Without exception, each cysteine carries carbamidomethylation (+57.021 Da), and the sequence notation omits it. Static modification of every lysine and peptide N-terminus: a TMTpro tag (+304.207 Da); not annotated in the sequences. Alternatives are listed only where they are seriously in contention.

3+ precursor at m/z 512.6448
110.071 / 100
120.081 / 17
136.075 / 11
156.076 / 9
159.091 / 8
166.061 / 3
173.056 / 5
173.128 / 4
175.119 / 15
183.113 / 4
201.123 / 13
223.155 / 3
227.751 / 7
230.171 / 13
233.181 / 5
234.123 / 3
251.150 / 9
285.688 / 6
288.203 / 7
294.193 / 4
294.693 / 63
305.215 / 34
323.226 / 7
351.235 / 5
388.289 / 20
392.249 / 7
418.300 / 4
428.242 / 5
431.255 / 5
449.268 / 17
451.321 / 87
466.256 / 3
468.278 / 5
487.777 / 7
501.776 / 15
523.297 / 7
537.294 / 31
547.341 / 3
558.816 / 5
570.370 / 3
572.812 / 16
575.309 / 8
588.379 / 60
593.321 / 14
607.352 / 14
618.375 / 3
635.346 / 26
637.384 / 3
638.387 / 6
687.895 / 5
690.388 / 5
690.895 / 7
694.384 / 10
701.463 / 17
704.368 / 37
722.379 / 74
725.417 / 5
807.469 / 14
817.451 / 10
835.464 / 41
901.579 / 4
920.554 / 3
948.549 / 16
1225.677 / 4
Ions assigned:
y1 +K 451.321
y2 +H 588.379
y2^2 294.693
y3 +L 701.463
y3^2 351.235
y5 +SL 901.579
b1 +S 392.249
b2 +G 449.268
b3 +W 635.346
b4 +S 722.379
b5 +L 835.464
b6 +L 948.549
y2-H2O 570.370
b2-H2O 431.255
b4-H2O 704.368
b5-H2O 817.451
a3 607.352
a4 694.384
a5 807.469
a6 920.554
internal-SL-CO 173.128
internal-SL-H2O 183.113
internal-SL 201.123
internal-LH-CO 223.155
internal-LH 251.150
immonium H 110.071
immonium W 159.091
intact tag 305.215
Top hit: SGWSLLHK [very strong, 99%]
Mods: only the fixed ones
Chemical formula: C59[13C]14H116N14[15N]4O17
Calculated mass: 1534.9117 Da
Explained intensity: 70%
Bond coverage: 7 of 7
From protein: Rabankyrin-5 (ANKFY1, Q9P2R3)
Species: Homo sapiens
Measured neutral mass: 1534.913 Da

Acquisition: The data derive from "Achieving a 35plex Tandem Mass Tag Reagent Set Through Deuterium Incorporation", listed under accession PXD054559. The specimen is from Homo sapiens. Sample details: material: cells. Proteins were digested with trypsin. Tandem mass spectra were obtained by HCD.